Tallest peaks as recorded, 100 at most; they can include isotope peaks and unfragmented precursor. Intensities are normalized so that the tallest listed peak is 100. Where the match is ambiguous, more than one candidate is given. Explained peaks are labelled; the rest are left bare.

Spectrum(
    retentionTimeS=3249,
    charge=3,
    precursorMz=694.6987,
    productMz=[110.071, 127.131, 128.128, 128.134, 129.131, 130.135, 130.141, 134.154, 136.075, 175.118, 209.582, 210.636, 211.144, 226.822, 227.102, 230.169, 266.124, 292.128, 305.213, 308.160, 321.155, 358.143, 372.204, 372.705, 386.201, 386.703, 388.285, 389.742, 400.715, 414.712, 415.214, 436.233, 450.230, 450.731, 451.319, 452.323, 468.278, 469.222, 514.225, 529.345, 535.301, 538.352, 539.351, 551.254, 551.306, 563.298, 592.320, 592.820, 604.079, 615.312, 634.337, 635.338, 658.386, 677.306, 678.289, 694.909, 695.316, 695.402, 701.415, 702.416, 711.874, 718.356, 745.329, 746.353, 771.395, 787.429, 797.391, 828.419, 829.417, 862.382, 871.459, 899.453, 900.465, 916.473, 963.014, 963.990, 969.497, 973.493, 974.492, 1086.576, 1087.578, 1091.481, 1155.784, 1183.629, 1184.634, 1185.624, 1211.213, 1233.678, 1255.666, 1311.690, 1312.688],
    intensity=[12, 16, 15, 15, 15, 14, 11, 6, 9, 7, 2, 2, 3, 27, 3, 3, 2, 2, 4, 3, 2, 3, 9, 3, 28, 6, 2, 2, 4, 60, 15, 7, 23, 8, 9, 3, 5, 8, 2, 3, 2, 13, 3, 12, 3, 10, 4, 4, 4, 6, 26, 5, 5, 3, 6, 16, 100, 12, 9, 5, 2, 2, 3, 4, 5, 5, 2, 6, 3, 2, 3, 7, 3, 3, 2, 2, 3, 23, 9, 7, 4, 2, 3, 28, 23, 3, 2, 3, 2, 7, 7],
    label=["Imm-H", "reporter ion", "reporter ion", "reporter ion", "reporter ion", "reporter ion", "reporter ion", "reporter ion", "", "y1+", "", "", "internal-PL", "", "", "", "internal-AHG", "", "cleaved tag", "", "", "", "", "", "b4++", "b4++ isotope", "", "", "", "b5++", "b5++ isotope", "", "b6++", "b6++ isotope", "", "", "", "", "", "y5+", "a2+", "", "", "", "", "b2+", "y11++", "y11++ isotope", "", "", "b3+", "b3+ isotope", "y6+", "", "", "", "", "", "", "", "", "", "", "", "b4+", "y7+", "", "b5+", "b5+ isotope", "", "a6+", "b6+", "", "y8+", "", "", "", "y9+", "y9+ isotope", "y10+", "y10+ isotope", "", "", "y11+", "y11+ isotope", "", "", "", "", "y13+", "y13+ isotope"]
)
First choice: (tmtpro)-EEAHGAPLGEEEVALAR, near certain
Modifications: a TMTpro tag on the N-terminus; Molecular formula: C83[13C]7H145N23[15N]2O31; Theoretical neutral mass: 2081.0714 Da; Precursor error: +1.4 ppm; Explained intensity: 57%; Backbone bonds with an ion: 12 of 16; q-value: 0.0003; Neutral mass: 2081.074 Da; Order taken from the database: E1-E2, V13-A16

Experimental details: Digestion enzyme: trypsin. Source instrument: Orbitrap Fusion Lumos.